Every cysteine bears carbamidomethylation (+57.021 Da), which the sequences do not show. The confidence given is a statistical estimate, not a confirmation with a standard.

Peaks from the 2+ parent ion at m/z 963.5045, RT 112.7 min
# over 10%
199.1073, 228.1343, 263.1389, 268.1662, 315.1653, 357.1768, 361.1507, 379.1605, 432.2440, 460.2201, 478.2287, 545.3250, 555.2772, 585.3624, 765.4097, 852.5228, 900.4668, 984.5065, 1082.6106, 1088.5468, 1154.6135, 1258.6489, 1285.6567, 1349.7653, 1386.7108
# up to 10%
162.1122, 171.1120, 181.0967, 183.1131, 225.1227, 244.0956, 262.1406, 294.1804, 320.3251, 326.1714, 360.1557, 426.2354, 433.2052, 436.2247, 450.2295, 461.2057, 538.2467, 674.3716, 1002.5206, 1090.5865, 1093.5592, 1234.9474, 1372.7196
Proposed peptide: PTLNELGISTPEELGLDK - 0.99
Modified residues: none
Elemental formula: C84H140N20O31
Theoretical neutral mass: 1924.9993 Da
Error: -2.5 ppm
Bond coverage: 10 of 17
Organism: Homo sapiens
Order not fixed by the main ion series: P1-T2, L3-N4, G7-I8, S9-T10, P11-E12, G15-L16, D17-K18
Identified fragments:
a2	171.1120
b2-H2O	181.0967
b2	199.1073
y2	262.1406
b3-H2O	294.1804
internal-LNE	357.1768
b4	426.2354
y4	432.2440
b5-NH3	538.2467
y5	545.3250
b5	555.2772
y6	674.3716
y8	900.4668
y10	1088.5468
y12	1258.6489

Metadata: Source species: Homo sapiens. Experimental condition: material: retinal pigment epithelium, organelle-enriched fraction; clinical group: early AMD (Minnesota Grading System stage 2). Proteins were subjected to digestion with trypsin. Instrument for these spectra: Orbitrap Fusion Lumos.